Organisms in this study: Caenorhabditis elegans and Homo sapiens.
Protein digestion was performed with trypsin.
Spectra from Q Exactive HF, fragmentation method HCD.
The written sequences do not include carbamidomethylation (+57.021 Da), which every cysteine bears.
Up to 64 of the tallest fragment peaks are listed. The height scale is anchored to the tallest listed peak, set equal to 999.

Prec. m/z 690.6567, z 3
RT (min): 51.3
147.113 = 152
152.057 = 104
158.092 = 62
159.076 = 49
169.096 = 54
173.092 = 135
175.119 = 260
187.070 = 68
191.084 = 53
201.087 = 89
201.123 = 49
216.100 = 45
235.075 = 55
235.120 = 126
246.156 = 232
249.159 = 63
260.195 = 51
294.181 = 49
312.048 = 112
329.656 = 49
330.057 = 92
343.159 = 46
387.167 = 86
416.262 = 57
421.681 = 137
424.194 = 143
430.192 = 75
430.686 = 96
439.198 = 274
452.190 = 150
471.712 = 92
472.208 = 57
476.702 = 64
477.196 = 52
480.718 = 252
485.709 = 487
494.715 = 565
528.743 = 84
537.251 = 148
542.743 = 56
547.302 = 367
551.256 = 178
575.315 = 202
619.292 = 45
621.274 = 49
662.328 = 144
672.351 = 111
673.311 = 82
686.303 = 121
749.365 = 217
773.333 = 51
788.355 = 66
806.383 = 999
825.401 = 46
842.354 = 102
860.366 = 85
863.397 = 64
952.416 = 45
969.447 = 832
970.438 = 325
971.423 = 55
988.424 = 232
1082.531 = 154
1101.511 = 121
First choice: AENHPHSSQLYGSDMQIR
Assignment confidence: 99%
PTMs: none
Mass error: +4.7 ppm
Intensity explained: 64%
Bonds covered: 13 of 17
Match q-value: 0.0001
Protein match: Growth hormone-inducible transmembrane protein (CELE_K11H12.8, P91373)
Residues: 290-307
Protein's organism: Caenorhabditis elegans
Peak labels: 158.092 -> y1-NH3, 173.092 -> a2, 175.119 -> y1, 201.087 -> b2, 216.100 -> internal-SQ, 235.120 -> internal-HP, 387.167 -> b7^2+, 416.262 -> y3, 421.681 -> b8-H2O^2+, 424.194 -> a4, 430.686 -> b8^2+, 452.190 -> b4, 485.709 -> b9-H2O^2+, 494.715 -> b9^2+, 542.743 -> b10-NH3^2+, 547.302 -> y4, 551.256 -> b10^2+, 662.328 -> y5, 686.303 -> b6, 749.365 -> y6, 773.333 -> b7, 806.383 -> y7, 842.354 -> b8-H2O, 860.366 -> b8, 952.416 -> y8-NH3, 969.447 -> y8, 988.424 -> b9, 1082.531 -> y9, 1101.511 -> b10